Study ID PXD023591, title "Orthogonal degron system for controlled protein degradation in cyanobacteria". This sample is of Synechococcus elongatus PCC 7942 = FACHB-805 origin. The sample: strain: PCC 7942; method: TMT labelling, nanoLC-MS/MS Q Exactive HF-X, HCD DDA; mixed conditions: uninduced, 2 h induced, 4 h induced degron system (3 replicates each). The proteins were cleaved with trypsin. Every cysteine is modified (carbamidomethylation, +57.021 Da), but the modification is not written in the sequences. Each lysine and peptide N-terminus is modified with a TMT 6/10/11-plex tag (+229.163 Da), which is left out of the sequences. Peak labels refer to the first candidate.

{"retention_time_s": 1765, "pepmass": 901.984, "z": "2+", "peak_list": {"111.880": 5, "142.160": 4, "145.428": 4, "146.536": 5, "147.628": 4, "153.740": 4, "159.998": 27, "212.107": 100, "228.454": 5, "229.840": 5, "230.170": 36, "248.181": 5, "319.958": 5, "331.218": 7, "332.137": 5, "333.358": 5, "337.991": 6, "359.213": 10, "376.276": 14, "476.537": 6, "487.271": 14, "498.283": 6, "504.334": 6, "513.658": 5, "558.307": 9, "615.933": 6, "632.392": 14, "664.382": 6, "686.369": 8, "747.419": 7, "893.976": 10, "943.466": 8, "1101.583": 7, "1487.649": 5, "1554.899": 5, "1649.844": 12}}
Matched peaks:
- y1 +K, 376.276
- y2 +Q, 504.334
- y3 +Q, 632.392
- y4 +D, 747.419
- b1 +E, 359.213
- b2 +Q, 487.271
- b3 +A, 558.307
- b4 +Q, 686.369
- b6 +QE, 943.466
- a1, 331.218
- intact tag, 230.170
Best candidate: EQAQQEIDQQK - near certain
Modified residues: only the fixed ones
Calculated monoisotopic mass: 1801.9576 Da
Share of listed intensity explained: 34%
Bonds covered: 9 of 10
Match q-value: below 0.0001
Protein match: ATP synthase subunit b' (atpF2, Q31RF4)
Position in protein: 122-132
Protein's organism: Synechococcus elongatus
Observed mass: 1801.953 Da